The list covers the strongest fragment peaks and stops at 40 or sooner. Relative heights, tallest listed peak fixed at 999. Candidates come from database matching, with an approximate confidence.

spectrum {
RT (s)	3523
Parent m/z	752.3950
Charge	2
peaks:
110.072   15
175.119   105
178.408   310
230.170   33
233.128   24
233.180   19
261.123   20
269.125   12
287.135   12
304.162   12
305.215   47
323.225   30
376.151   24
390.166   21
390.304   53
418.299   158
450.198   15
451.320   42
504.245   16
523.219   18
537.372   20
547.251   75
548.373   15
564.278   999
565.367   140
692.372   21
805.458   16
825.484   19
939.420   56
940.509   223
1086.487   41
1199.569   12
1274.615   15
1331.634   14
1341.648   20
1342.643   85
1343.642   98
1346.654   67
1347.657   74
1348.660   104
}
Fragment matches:
  175.119 y1 +R
  304.162 y2 +E
  564.278 y4 +PY
  939.420 y7 +PYD
  1086.487 y8 +F
  418.299 b1 +(+304.21)-L
  565.367 b2 +F
  825.484 b4 +PY
  940.509 b5 +D
  287.135 y2-17
  450.198 y3-17
  547.251 y4-17
  390.304 a1
  537.372 a2
  233.128 int PY-28
  261.123 int PY
  376.151 int PYD
  390.166 int PYE
  523.219 int FPYD
  305.215 whole tag
Rank 1: (+304.21)-LFPYDPYER
Chance of being right: 99%
Molecular formula: C66[13C]7H103N13[15N]2O19 | Precursor error: +1.6 ppm | Share of listed intensity explained: 67% | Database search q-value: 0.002 | Source protein: Glutathione S-transferase omega-2 (GSTO2, Q9H4Y5) | Position in protein: 102-110

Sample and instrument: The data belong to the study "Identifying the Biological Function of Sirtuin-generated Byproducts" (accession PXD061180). Taxon: Homo sapiens. The sample: strain: HCT116; material: cell lysate; extract: soluble fraction after 48-58 °C heat gradient; multiplexed treatments: water control, O-acetyl-ADP-ribose, ADP-ribose, nicotinamide, NAD, AMP (1 mM each). Digestion of the proteins employed trypsin. Recorded with HCD fragmentation (instrument: Orbitrap Fusion Lumos).